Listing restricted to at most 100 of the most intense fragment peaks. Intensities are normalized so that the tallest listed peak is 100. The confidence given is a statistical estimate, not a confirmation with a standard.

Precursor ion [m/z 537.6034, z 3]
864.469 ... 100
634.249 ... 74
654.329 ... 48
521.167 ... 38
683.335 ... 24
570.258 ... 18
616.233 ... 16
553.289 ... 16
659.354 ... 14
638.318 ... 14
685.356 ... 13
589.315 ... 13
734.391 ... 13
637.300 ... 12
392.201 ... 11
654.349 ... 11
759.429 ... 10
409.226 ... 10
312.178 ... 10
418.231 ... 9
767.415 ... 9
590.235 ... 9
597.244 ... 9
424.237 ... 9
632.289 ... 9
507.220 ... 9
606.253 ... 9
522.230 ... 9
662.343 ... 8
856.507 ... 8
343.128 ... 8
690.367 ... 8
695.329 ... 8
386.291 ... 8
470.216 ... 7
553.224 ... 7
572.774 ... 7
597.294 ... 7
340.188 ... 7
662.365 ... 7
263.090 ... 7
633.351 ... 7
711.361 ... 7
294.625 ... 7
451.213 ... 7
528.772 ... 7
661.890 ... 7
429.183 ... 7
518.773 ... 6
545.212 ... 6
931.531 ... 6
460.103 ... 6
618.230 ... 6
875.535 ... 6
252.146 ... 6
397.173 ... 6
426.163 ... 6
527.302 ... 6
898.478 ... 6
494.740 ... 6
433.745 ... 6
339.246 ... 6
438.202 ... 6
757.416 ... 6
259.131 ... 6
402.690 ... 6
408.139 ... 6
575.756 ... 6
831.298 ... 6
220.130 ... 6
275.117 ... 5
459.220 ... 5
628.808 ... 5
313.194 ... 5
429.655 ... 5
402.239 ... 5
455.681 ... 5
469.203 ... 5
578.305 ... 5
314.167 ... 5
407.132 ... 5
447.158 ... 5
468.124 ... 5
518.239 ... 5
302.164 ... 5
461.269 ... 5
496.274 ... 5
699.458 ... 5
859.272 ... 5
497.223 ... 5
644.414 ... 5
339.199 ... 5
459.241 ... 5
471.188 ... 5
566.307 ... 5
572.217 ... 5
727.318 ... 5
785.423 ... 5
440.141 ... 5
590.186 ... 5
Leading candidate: M(ox)SGDNILPITGSPHR
Confidence in the match: 99%
PTMs: oxidation on M1
Elemental formula: C67H111N21O23S
Calculated mass: 1609.7882 Da
Mass error: +0.1 ppm
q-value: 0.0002
Protein match: Nucleoside-diphosphate-sugar epimerase (CCNA_02942, A0A0H3CAD1)
Protein's organism: Caulobacter vibrioides
Neutral mass: 1609.788 Da
Residues whose order the peaks leave open: M1-N5, G11-S12, H14-R15
Fragment assignments: y2 = 312.18, y3-17 = 392.20, y3 = 409.23, b5 = 521.17, y5 = 553.29, a6 = 606.25, b6-18 = 616.23, b6 = 634.25, y6-17 = 637.30, y6 = 654.33, b7-64 = 683.34, y7 = 767.42, y8 = 864.47

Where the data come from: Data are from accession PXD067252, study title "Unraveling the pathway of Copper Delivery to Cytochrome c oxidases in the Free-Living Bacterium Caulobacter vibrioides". This one is from Caulobacter vibrioides NA1000. The proteins were cleaved with trypsin. Measurements were performed with timsTOF Pro as the instrument.